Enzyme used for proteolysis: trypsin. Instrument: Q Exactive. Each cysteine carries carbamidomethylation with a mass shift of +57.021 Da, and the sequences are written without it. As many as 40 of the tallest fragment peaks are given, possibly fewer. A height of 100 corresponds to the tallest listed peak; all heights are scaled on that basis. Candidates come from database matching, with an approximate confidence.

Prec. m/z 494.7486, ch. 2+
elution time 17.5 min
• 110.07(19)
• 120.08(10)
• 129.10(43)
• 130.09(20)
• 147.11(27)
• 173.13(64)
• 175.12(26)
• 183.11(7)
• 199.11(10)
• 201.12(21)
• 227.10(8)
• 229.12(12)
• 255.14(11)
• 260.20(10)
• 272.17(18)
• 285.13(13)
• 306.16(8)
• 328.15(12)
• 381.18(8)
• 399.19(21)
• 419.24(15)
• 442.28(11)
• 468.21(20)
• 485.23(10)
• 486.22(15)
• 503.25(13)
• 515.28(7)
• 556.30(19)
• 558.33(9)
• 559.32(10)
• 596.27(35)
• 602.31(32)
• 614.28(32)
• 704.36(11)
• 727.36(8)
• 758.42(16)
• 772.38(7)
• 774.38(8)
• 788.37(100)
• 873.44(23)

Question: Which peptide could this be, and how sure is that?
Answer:
1. SLGECGIPR [confident]

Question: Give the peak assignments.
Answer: 788.37: y7, 173.13: a2, 602.31: y5, 175.12: y1, 201.12: b2, 272.17: y2, 255.14: y2-17, 442.28: y4, 183.11: b2-18

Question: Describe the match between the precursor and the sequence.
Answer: Against the calculated m/z of 494.7477, the error is +1.9 ppm.

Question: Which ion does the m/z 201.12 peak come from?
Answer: The ion b2 gives the peak at m/z 201.12; it corresponds to the first 2 residues (SL), charge 1+.

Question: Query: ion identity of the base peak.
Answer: That's y7 at m/z 788.37, in other words the last 7 residues (GECGIPR), charge 1+.

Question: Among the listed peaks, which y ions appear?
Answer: y1, y2, y4, y5 and y7.